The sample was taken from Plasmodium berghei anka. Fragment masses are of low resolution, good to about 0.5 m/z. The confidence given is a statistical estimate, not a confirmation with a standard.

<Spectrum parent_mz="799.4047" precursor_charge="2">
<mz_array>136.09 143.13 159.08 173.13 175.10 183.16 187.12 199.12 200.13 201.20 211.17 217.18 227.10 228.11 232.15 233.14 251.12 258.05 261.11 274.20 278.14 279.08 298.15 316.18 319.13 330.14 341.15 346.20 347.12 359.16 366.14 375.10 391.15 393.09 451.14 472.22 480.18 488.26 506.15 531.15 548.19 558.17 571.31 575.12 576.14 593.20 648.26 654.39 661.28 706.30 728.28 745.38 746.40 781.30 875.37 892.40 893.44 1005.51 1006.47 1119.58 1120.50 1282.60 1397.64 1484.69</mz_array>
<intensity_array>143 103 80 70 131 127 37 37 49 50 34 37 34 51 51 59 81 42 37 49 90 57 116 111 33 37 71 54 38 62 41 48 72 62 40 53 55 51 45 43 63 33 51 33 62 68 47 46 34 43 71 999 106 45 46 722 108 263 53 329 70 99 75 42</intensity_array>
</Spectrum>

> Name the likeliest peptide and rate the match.
LSDYNLFPC[Carbamidomethyl]TIVR
ID confidence: 99%
Other possibilities: none

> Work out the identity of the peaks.
745.38 → y6
892.40 → y7
1119.58 → y9
1005.51 → y8
136.09 → imm Y
175.10 → y1
183.16 → b2-18
298.15 → b3-18
316.18 → b3
893.44 → y7 13C
746.40 → y6 13C
1282.60 → y10
1397.64 → y11
728.28 → y6-17
173.13 → a2
1120.50 → y9 13C
593.20 → b5
576.14 → b5-17
1006.47 → y8 13C
488.26 → y4
201.20 → b2
274.20 → y2
648.26 → y5
875.37 → y7-17
706.30 → b6
1484.69 → y12
451.14 → a4
575.12 → b5-18